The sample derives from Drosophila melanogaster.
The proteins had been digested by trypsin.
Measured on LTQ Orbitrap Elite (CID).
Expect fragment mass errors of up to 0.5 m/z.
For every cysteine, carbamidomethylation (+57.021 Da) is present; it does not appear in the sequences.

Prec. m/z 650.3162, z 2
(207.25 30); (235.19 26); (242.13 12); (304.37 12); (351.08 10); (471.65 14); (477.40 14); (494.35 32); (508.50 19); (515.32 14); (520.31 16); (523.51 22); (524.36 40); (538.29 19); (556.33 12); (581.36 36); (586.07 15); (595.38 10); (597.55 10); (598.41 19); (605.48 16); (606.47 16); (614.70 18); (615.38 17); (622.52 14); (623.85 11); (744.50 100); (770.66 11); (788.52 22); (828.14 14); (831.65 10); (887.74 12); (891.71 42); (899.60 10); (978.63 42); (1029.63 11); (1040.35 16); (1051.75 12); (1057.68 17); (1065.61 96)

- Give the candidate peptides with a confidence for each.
  SFSSFYSSFIK (99%)

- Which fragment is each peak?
  207.25: a2
235.19: b2
477.40: y4-NH3
494.35: y4
524.36: y9-H2O(2+)
538.29: b5-H2O
556.33: b5
581.36: y5
744.50: y6
891.71: y7
978.63: y8
1065.61: y9

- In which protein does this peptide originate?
  Period circadian protein (per, P07663), residues 1170 to 1180 (shared; other genes: 1).